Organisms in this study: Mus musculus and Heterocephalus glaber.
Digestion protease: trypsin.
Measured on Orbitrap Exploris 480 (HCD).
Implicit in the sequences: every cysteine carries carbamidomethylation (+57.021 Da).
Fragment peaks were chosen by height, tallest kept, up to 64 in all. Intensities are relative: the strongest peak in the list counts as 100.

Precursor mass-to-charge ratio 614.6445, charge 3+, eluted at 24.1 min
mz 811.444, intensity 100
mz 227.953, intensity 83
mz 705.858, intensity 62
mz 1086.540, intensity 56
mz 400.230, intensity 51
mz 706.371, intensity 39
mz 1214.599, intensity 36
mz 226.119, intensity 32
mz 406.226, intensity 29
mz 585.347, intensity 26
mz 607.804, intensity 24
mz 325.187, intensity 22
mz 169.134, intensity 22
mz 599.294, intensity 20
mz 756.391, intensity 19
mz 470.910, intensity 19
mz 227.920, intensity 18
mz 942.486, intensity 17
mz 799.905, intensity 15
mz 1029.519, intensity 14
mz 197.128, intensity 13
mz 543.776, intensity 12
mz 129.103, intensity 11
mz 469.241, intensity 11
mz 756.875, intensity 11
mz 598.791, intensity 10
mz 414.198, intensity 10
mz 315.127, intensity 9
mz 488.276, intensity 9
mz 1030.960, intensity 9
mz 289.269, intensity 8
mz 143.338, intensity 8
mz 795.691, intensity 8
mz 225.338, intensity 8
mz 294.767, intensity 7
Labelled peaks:
- 400.230: y_3 +PQR
- 585.347: y_5 +GK
- 811.444: y_7 +PE
- 406.226: y_7²⁺
- 942.486: y_8 +M
- 1029.519: y_9 +S
- 1086.540: y_10 +G
- 543.776: y_10²⁺
- 1214.599: y_11 +Q
- 607.804: y_11²⁺
- 705.858: y_13²⁺ +PV
- 799.905: y_15²⁺ +ST
- 756.391: b_8
- 599.294: y_11-NH3²⁺
- 226.119: b_3-H2O
- 414.198: b_5-H2O
- 169.134: int. PV-CO
- 197.128: int. PV
- 325.187: int. PVQ
- 469.241: int. PVQGS
Suggested sequence: GSVSTPVQGSMPEGKPQR
Match confidence: confident, 99%
Intensity explained: 70% | Bonds covered: 9 of 17